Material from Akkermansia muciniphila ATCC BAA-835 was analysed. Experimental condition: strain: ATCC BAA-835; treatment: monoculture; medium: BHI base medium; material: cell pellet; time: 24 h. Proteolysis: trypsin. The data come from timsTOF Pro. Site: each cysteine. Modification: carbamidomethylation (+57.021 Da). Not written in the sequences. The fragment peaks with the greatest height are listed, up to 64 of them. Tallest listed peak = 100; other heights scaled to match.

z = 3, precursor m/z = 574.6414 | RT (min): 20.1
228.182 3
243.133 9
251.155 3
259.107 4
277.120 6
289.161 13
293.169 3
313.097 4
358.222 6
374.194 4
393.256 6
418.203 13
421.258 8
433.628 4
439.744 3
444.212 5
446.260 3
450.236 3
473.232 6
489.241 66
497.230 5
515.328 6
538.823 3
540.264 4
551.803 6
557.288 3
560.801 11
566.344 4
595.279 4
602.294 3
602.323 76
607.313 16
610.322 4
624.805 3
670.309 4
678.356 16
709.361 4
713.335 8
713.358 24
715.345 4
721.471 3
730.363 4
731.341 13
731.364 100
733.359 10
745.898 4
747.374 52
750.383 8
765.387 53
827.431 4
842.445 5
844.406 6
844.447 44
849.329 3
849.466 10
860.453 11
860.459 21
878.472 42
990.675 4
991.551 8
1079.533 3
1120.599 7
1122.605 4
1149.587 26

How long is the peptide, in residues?
Residue count: 16.

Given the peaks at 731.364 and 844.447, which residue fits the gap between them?
The residue matching the gap of 113.083 is leucine or isoleucine (L/I), residue mass 113.084.

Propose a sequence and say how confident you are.
1) LHGIGEASLLELAENR [99%]

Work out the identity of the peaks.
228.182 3 ?
243.133 9 LE internal
251.155 3 ?
259.107 4 ?
277.120 6 ?
289.161 13 y2+
293.169 3 ?
313.097 4 ?
358.222 6 ?
374.194 4 b8-H2O++
393.256 6 ?
418.203 13 y3+
421.258 8 b4+
433.628 4 ?
439.744 3 b9++
444.212 5 ?
446.260 3 ?
450.236 3 ?
473.232 6 ?
489.241 66 y4+
497.230 5 ?
515.328 6 ?
538.823 3 ?
540.264 4 ?
551.803 6 b11-H2O++
557.288 3 ?
560.801 11 b11++
566.344 4 ?
595.279 4 ?
602.294 3 ?
602.323 76 y5+
607.313 16 b6+
610.322 4 ?
624.805 3 ?
670.309 4 ?
678.356 16 b7+
709.361 4 ?
713.335 8 ?
713.358 24 y6-H2O+
715.345 4 ?
721.471 3 ?
730.363 4 ?
731.341 13 ?
731.364 100 y6+
733.359 10 ?
745.898 4 ?
747.374 52 b8-H2O+
750.383 8 ?
765.387 53 b8+
827.431 4 y7-NH3+
842.445 5 ?
844.406 6 ?
844.447 44 y7+
849.329 3 ?
849.466 10 ?
860.453 11 ?
860.459 21 b9-H2O+
878.472 42 b9+
990.675 4 ?
991.551 8 b10+
1079.533 3 ?
1120.599 7 b11+
1122.605 4 ?
1149.587 26 ?

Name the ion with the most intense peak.
m/z: 731.364 | Ion: y6+ | Description: the last 6 residues (ELAENR), charge 1+